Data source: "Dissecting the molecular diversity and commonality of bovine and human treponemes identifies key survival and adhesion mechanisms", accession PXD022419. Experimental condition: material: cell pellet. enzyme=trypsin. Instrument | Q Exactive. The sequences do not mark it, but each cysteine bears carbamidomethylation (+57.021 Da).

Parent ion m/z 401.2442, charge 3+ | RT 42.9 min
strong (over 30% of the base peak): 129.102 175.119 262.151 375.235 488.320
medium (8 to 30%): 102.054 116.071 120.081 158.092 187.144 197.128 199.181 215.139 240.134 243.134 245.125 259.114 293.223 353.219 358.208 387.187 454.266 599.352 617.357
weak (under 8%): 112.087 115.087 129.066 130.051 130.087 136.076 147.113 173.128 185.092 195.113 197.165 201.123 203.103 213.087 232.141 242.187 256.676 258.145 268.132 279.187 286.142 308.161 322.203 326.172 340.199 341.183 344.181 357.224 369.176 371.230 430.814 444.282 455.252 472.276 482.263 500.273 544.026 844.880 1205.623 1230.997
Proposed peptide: LKETLEILSR
Assignment confidence: highly likely, 95%
Other contenders: none found
Chemical formula: C53H96N14O17
Calculated monoisotopic mass: 1200.7078 Da
Precursor error: +2.5 ppm
Measured neutral mass: 1200.711 Da
Interpreted peaks:
175.119 y(1)
262.151 y(2)
375.235 y(3)
488.320 y(4)
617.357 y(5)
242.187 b(2)
371.230 b(3)
472.276 b(4)
158.092 y(1)-NH3
245.125 y(2)-NH3
357.224 y(3)-H2O
358.208 y(3)-NH3
599.352 y(5)-H2O
353.219 b(3)-H2O
454.266 b(4)-H2O
455.252 b(4)-NH3
444.282 a(4)
173.128 LS-CO internal
187.144 TL-CO internal
197.128 TL-H2O internal
201.123 LS internal
215.139 TL internal
240.134 KE-H2O internal
243.134 LE internal
258.145 KE internal
326.172 ETL-H2O internal
344.181 ETL internal
102.054 Imm-E
112.087 Imm-R-NH3